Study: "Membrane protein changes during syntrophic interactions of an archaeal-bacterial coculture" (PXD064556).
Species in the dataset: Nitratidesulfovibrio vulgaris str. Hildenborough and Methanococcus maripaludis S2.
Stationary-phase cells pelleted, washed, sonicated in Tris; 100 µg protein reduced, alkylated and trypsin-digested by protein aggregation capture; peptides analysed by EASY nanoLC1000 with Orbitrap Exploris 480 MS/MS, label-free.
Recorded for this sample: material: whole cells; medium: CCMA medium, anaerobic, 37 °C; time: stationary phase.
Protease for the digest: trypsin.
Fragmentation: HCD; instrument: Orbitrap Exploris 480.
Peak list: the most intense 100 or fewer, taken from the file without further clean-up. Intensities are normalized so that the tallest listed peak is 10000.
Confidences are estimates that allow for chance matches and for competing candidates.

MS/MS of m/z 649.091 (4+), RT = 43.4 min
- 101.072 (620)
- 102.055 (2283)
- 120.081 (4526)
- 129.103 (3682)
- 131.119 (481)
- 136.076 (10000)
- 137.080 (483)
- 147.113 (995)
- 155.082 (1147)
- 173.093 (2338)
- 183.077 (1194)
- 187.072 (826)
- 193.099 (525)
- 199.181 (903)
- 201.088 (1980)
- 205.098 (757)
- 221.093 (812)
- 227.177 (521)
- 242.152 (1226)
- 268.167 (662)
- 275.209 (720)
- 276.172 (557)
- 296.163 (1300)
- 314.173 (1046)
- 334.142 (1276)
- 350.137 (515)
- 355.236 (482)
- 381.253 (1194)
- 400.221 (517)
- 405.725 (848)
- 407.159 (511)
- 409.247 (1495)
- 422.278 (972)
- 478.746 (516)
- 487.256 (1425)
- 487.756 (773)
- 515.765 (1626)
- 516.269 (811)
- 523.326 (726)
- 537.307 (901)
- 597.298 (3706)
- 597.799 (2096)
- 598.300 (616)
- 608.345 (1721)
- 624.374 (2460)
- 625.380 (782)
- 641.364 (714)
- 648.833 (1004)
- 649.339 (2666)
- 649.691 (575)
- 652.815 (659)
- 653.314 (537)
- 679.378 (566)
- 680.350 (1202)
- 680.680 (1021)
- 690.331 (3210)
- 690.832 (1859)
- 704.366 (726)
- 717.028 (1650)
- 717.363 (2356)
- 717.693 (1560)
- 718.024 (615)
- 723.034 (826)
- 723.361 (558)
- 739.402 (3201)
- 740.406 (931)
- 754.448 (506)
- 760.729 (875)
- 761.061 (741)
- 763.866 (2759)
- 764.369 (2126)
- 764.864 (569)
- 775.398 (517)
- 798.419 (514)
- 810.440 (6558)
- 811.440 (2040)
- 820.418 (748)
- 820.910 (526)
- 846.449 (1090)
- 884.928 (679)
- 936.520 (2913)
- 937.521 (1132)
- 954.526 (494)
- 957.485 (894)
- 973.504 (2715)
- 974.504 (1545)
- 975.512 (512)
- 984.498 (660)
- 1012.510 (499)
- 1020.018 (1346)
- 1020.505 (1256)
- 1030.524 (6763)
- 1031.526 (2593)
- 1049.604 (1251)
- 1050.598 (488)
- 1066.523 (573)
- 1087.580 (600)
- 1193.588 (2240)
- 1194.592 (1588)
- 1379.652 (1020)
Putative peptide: EALLQAAKELFGEYGYADTTFKK (0.99)
Mods: none
Formula: C120H181N27O37
Share of listed intensity explained: 84%
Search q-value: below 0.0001
Taxon: Nitratidesulfovibrio vulgaris
Stretches of unproven order: E1-A2, A7-K8, G12-E13
Assignments: 101.072 Imm-Q, 102.055 a1, 120.081 Imm-F, 129.103 y1-H2O, 136.076 Imm-Y, 137.080 Imm-Y M+1, 147.113 y1, 173.093 a2, 183.077 b2-H2O, 187.072 internal GE, 193.099 internal YG-CO, 199.181 internal LL-CO, 201.088 b2, 205.098 internal FG, 221.093 internal YG, 227.177 internal LL, 242.152 internal LQ, 275.209 y2, 276.172 internal FK, 296.163 b3-H2O, 314.173 b3, 334.142 internal FGE, 350.137 internal GEY, 355.236 internal LLQ, 400.221 internal AAKE, 405.725 y7++, 407.159 internal GEYG, 409.247 b4-H2O, 422.278 y3, 478.746 y8-NH3++, 487.256 y8++, 487.756 y8++ M+1, 515.765 y9++, 516.269 y9++ M+1, 523.326 y4, 537.307 b5-H2O, 597.298 y10++, 597.799 y10++ M+1, 598.300 y10++ M+2, 608.345 b6-H2O, 624.374 y5, 625.380 y5 M+1, 652.815 y11-H2O++, 653.314 y11-H2O++ M+1, 679.378 b7-H2O, 680.350 y18+++, 680.680 y18+++ M+1, 690.331 y12++, 690.832 y12++ M+1, 723.034 y19+++, 739.402 y6, 740.406 y6 M+1, 760.729 y20+++, 761.061 y20+++ M+1, 763.866 y13++, 764.369 y13++ M+1, 764.864 y13++ M+2, 798.419 y21+++, 810.440 y7, 811.440 y7 M+1, 884.928 y15++, 936.520 b9-H2O, 937.521 b9-H2O M+1, 954.526 b9, 973.504 y8, 974.504 y8 M+1, 975.512 y8 M+2, 984.498 y17++, 1012.510 y9-H2O, 1020.018 y18++, 1030.524 y9, 1031.526 y9 M+1, 1049.604 b10-H2O, 1193.588 y10, 1194.592 y10 M+1, 1379.652 y12